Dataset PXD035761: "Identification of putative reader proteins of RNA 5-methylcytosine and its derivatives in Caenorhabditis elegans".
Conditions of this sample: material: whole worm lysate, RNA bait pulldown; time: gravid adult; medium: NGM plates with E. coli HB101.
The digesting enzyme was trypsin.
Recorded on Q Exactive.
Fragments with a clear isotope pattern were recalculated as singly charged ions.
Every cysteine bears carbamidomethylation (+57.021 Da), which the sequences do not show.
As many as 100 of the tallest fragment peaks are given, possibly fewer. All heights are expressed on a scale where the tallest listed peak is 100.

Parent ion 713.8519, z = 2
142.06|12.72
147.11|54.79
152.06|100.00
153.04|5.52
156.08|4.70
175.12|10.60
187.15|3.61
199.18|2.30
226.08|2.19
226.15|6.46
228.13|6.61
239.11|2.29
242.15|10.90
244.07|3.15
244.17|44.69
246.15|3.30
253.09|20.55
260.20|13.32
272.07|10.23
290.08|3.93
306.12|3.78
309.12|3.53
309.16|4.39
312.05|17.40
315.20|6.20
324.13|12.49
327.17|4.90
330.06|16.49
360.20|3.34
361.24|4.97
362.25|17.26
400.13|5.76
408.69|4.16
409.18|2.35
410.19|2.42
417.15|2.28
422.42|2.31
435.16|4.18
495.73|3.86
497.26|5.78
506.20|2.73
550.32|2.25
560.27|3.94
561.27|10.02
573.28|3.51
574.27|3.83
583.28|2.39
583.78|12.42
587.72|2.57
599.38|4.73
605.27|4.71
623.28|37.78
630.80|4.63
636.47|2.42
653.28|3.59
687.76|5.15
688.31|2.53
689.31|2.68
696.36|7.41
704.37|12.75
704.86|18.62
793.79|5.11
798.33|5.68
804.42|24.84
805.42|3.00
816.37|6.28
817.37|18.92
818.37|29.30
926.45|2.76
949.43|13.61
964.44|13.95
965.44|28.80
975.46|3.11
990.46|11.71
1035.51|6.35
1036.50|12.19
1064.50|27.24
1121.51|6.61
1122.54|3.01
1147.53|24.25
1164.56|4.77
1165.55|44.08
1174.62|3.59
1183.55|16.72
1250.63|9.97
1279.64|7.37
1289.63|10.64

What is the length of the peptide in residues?
Number of residues: 13.

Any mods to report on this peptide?
Yes. Mods: deamidation on N2.

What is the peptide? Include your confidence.
HN[Deamidated]AEAVPTQYAPK 99%

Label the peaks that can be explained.
mz,ion
147.11,y_1+
244.17,y_2+
315.20,y_3+
804.42,y_7+
1174.62,y_11+
1289.63,y_12+
253.09,b_2+
324.13,b_3+
623.28,b_6+
949.43,b_9+
1183.55,b_11+
226.15,y_2-H2O+
306.12,b_3-H2O+
435.16,b_4-H2O+
506.20,b_5-H2O+
605.27,b_6-H2O+
583.28,b_11-H2O++
309.16,int PTQ-H2O
327.17,int PTQ
561.27,int PTQYA

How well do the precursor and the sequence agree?
+0.3 ppm, based on a calculated m/z of 713.8517.

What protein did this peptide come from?
Nuclear anchorage protein 1 (anc-1, Q9N4M4), residues 3575 to 3587.